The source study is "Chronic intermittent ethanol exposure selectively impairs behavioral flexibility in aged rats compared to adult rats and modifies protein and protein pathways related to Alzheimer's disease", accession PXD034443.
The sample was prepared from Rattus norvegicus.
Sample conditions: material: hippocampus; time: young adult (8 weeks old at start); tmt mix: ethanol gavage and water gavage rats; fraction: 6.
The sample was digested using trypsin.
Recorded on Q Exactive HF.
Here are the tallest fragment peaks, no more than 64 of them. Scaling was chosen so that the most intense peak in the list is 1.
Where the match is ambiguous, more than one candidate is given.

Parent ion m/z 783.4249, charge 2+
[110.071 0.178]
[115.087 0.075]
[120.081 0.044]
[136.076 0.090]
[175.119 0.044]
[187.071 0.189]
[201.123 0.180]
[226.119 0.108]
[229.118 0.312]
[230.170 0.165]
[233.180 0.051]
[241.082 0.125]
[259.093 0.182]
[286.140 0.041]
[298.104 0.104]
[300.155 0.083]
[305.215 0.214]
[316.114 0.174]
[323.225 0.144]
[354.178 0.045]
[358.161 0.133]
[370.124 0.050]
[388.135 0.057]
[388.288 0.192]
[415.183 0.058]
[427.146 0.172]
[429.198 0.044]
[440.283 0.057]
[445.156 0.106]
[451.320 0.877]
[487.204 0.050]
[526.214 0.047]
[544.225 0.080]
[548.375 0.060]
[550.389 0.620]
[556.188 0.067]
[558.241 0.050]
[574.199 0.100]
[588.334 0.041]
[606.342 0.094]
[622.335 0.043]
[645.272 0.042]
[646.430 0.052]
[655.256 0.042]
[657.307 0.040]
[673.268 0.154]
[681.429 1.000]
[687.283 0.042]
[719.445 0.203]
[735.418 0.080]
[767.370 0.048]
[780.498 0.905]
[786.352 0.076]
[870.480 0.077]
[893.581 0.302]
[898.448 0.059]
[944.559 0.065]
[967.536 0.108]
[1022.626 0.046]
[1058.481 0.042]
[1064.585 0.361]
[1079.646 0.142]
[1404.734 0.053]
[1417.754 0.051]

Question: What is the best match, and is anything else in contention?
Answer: VEEEGEIVMVK[TMTpro]
Certainty: 99%

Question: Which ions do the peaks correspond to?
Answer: int. EG = 187.071, a2+ = 201.123, b2+ = 229.118, int. EE-H2O = 241.082, int. EE = 259.093, int. EEG-H2O = 298.104, int. GEI = 300.155, tag ion = 305.215, int. EEG = 316.114, b3+ = 358.161, int. EEE-H2O = 370.124, int. EEE = 388.135, int. EGEI = 429.198, int. EEEG = 445.156, y1+ = 451.320, b4+ = 487.204, b5-H2O+ = 526.214, b5+ = 544.225, y2+ = 550.389, a6+ = 645.272, b6-H2O+ = 655.256, b6+ = 673.268, y3+ = 681.429, y4+ = 780.498, b7+ = 786.352, y5+ = 893.581, y6+ = 1022.626, y7+ = 1079.646

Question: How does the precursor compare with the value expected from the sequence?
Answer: Referenced to the computed m/z of 783.4244, the error is +0.6 ppm.